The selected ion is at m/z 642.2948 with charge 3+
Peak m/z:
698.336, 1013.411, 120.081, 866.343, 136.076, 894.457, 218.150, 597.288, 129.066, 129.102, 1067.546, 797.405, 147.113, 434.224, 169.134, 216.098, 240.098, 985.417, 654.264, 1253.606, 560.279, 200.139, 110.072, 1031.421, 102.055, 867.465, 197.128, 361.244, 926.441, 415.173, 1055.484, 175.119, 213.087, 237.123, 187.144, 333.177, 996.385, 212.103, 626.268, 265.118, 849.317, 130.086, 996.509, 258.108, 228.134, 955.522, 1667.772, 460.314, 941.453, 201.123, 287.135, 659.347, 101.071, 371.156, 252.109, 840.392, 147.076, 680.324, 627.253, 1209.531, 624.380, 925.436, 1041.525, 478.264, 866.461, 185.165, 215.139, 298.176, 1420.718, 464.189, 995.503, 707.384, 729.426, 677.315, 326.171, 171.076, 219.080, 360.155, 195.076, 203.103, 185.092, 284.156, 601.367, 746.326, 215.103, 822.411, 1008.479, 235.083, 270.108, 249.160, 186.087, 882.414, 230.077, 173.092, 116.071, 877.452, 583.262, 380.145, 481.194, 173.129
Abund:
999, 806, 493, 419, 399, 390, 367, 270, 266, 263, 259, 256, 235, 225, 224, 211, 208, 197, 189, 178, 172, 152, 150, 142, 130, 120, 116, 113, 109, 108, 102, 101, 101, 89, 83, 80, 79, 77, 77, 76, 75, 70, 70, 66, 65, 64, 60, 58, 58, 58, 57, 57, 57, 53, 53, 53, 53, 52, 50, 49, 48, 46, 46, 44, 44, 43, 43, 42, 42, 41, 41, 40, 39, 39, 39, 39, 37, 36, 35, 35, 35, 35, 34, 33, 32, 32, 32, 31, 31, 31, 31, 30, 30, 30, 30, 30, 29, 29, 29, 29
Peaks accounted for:
- y(1)+ +K, 147.113
- y(2)+ +A, 218.150
- y(3)+ +D, 333.177
- y(4)+ +T, 434.224
- y(5)+ +Y, 597.288
- y(6)+ +T, 698.336
- y(7)+ +V, 797.405
- y(8)+ +P, 894.457
- y(9)+ +F, 1041.525
- y(11)+ +PD, 1253.606
- y(14)+ +YNH, 1667.772
- b(2)+ +EQ, 258.108
- b(8)+, 1031.421
- b(12)++, 746.326
- y(1)-H2O+, 129.102
- y(1)-NH3+, 130.086
- y(2)-H2O+, 200.139
- y(2)-NH3+, 201.123
- y(6)-H2O+, 680.324
- b(2)-H2O+, 240.098
- b(5)-H2O+, 654.264
- b(7)-H2O+, 866.343
- b(8)-H2O+, 1013.411
- b(10)-H2O+, 1209.531
- a(1)+, 102.055
- int(PV-CO), 169.134
- int(PD-CO), 185.092
- int(PV), 197.128
- int(PD), 213.087
- int(TY-CO), 237.123
- int(NH), 252.109
- int(TY), 265.118
- int(PVT), 298.176
- int(PDF), 360.155
- int(YTD), 380.145
- int(YNH), 415.173
- int(NHPD), 464.189
- int(TYTD), 481.194
- int(PVTYTD), 677.315
- imm(Q), 101.071
- imm(H), 110.072
- imm(F), 120.081
- imm(Y), 136.076
First choice: EQYNHPDFPVTYTDAK, 99%
Modifications: none
Elemental formula: C87H121N21O29
Calculated monoisotopic mass: 1923.8639 Da
Backbone bonds with an ion: 11 of 15
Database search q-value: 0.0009
Order taken from the database: E1-Q2, Y3-H5, P6-D7

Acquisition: Taxonomy: Nicotiana benthamiana. Conditions of this sample: material: leaf; extract: streptavidin-enriched biotinylated proteins; treatment: biotin labelling; method: Q Exactive HF, top7; pooled peak list. For digestion, trypsin was used. The peak lists were processed by MaxQuant, which moves fragments of known charge to their 1+ m/z.